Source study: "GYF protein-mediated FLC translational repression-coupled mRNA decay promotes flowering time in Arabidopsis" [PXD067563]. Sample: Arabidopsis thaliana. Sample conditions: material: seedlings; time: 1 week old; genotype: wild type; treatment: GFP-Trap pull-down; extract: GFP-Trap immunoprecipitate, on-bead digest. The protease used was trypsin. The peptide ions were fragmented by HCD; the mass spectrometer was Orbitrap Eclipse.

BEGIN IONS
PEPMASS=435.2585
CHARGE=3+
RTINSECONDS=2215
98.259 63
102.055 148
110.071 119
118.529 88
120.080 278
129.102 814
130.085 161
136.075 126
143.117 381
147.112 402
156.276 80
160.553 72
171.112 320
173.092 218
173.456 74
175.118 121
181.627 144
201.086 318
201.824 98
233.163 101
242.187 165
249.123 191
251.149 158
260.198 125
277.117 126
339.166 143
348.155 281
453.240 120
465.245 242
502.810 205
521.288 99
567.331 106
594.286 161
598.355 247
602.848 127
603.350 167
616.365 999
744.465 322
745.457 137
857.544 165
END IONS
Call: VAEFLKPGTTIK
Match probability: 0.99
Other candidates: n/a
Modifications: none; Formula: C61H102N14O17; Calculated monoisotopic mass: 1302.7547 Da; Mass error: -0.8 ppm; Bond coverage: 8 of 11; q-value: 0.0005; Residues the ladder does not order: P7-T10
Fragment assignments:
102.055  Imm-E
120.080  Imm-F
129.102  y1-H2O
130.085  y1-NH3
143.117  a2
147.112  y1
171.112  b2
173.092  int. AE-CO
201.086  int. AE
242.187  y2-H2O
249.123  int. EF-CO
260.198  y2
277.117  int. EF
348.155  int. AEF
502.810  y9^2+
567.331  y10^2+
598.355  y6-H2O
602.848  y11^2+
603.350  y11^2+ 13C
616.365  y6
744.465  y7
857.544  y8